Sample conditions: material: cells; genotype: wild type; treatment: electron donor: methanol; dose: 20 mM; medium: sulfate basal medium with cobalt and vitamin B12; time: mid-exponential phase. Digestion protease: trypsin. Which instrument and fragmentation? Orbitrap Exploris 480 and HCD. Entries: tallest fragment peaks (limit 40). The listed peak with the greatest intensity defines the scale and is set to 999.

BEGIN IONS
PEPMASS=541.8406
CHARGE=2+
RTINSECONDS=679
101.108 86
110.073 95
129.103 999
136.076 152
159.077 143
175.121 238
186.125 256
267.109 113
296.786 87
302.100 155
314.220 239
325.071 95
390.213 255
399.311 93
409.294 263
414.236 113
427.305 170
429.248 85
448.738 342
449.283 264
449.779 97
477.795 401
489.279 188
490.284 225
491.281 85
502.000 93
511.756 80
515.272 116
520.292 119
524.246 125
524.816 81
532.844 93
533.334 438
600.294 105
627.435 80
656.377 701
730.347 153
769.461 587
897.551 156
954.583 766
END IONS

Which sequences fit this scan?
KGKIDPVIGR [confident]

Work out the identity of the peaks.
175.12 y1 | 656.38 y6 | 769.46 y7 | 897.55 y8 | 449.28 y8^2+ | 954.58 y9 | 477.80 y9^2+ | 186.13 b2 | 314.22 b3 | 427.31 b4 | 409.29 b4-H2O | 101.11 a1 | 399.31 a4 | 533.33 prec-NH3^2+ | 414.24 int. GKID

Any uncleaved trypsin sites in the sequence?
Cleavage was missed after K1 and K3, for a total of 2.

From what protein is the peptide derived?
Chaperone protein ClpB (clpB, A0A4P6HKD8, Solidesulfovibrio carbinolicus), residues 179 to 188.